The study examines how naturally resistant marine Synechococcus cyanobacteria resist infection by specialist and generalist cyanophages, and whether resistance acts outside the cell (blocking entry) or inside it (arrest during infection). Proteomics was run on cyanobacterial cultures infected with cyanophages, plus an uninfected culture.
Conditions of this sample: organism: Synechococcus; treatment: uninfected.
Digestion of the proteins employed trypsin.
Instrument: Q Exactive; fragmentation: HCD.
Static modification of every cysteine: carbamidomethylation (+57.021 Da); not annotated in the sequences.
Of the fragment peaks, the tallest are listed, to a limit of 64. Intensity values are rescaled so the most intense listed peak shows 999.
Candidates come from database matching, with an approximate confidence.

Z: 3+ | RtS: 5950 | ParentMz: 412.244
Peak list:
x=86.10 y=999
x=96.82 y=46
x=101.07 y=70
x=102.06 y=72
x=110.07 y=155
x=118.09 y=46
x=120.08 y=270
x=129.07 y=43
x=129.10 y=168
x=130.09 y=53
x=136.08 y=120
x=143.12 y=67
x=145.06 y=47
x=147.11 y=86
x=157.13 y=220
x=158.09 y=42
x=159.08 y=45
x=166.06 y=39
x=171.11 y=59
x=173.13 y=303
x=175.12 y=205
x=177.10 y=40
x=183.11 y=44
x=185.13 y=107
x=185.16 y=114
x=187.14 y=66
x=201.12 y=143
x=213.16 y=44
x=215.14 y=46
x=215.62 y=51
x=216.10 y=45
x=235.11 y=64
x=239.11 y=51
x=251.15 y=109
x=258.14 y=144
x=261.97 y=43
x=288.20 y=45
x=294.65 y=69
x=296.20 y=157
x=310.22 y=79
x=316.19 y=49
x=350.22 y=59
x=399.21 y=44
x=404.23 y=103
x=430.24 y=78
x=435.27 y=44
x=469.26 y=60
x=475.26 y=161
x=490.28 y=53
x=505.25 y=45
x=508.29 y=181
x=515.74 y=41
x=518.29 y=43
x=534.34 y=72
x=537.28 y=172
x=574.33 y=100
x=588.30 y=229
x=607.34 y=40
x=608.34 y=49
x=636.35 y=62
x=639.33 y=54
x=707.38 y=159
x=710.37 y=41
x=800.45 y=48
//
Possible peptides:
  ALLHVIPEQSK: 0.80
Observed mass: 1233.710 Da
Labelled peaks: 147.11 is y1; 588.30 is y5; 294.65 is y5++; 800.45 is y7; 469.26 is y8++; 185.13 is b2; 435.27 is b4; 534.34 is b5; 129.10 is y1-H2O; 130.09 is y1-NH3; 157.13 is a2; 350.22 is internal LHV; 86.10 is L/I immonium; 101.07 is Q immonium; 102.06 is E immonium; 110.07 is H immonium